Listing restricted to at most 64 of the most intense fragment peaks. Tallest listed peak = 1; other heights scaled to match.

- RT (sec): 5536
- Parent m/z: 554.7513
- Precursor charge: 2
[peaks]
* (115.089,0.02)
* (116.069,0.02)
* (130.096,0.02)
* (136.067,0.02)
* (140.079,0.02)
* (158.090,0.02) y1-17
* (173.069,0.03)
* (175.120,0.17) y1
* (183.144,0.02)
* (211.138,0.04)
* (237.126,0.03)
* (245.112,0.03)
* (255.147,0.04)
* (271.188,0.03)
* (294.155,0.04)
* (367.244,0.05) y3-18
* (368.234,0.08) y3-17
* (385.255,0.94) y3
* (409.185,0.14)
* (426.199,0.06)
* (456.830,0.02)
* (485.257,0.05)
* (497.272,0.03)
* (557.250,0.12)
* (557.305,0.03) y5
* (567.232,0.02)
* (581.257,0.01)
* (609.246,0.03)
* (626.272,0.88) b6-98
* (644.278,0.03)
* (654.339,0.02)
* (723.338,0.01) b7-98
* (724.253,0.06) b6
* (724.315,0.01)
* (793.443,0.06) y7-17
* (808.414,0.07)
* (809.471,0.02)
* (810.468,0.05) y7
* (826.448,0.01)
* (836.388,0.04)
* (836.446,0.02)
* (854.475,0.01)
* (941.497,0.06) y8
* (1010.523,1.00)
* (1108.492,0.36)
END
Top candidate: S(ph)MPRGDPLR
How sure: 0.99
Chemical formula: C42H74N15O16PS; Calculated monoisotopic mass: 1107.4896 Da; Intensity explained: 50%; Bonds covered: 5 of 8

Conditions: Recorded for this sample: organism: Hordeum vulgare; material: seed embryo; extract: phosphopeptide enrichment (HAMMOC). Peptides were generated by digestion with trypsin. Instrument for these spectra: TripleTOF 5600.